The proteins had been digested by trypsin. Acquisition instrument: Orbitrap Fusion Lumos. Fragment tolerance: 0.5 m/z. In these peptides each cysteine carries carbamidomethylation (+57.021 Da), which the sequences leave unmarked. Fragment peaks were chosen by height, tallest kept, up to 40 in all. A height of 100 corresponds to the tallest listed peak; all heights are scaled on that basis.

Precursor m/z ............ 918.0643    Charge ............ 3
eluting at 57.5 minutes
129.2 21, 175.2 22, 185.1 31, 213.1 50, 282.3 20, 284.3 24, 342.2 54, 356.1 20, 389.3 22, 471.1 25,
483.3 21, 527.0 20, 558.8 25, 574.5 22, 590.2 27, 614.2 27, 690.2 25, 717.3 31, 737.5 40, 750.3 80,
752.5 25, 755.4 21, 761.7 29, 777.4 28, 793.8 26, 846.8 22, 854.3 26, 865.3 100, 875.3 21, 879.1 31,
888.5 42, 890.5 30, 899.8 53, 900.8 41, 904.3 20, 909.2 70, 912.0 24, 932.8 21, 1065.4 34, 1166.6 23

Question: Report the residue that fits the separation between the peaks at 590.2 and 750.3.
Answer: For a gap of 160.1, the match is cysteine (C) with carbamidomethylation, with residue mass 160.0.

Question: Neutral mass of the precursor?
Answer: That works out to 2751.171 Da: (m/z − 1.00728) × 3.

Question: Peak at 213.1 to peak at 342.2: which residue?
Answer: Gap of 129.1 observed, consistent with residue mass 129.0 for glutamate (E).

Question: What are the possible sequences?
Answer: DPEEGGM(+15.99)RPNQM(+15.99)VLTSIDCPTCGR
Confidence in the match: confident, 99%

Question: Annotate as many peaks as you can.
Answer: 175.2 = y1 +R | 590.2 = y5 | 750.3 = y6 +C | 865.3 = y7 +D | 1065.4 = y9 +SI | 1166.6 = y10 +T | 690.2 = y12++ +VL | 932.8 = y16++ | 761.7 = y20+++ | 213.1 = b2 +DP | 342.2 = b3 +E | 471.1 = b4 +E | 614.2 = b11++ | 737.5 = b13++ +M(+15.99)V | 793.8 = b14++ +L | 185.1 = a2 | 912.0 = prec-H2O+++